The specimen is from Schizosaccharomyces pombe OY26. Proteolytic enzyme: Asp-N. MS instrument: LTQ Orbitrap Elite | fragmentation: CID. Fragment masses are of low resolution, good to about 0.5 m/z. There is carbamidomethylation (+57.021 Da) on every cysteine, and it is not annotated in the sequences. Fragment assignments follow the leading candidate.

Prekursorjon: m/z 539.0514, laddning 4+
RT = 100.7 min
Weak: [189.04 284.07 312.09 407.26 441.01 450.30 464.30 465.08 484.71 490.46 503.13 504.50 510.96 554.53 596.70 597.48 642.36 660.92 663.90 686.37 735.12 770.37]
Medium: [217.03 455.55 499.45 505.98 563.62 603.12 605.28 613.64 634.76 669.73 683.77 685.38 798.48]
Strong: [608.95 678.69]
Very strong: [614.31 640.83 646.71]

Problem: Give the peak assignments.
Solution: 407.26 y3 +IKF | 770.37 y6 +ESF | 614.31 y10^2 | 678.69 y11^2 +E | 735.12 y12^2 +L | 608.95 y15^3 +KLN | 646.71 y16^3 +I | 217.03 b2 +DT | 685.38 b6 | 798.48 b7 +L | 464.30 b8^2 +E | 189.04 a2 | 603.12 y15-NH3^3 or y15-H2O^3 | 605.28 y10-NH3^2 or y10-H2O^2 | 669.73 y11-H2O^2 or y11-NH3^2 | 686.37 b6 iso1

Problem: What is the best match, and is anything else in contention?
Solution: DTIKLNLETNKIESFIKF (prob. 0.99)

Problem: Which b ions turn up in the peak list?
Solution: b2, b6, b7 and b8.

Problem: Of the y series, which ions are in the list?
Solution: y3, y6, y10, y11, y12, y15 and y16.

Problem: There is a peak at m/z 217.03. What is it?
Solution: m/z 217.03 is identified as b2, representing the first 2 residues (DT), charge 1+.

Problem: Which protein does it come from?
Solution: Small ribosomal subunit protein eS4B (rps402, Q9USW5), residues 158 to 175; number of other genes with the same peptide: 2.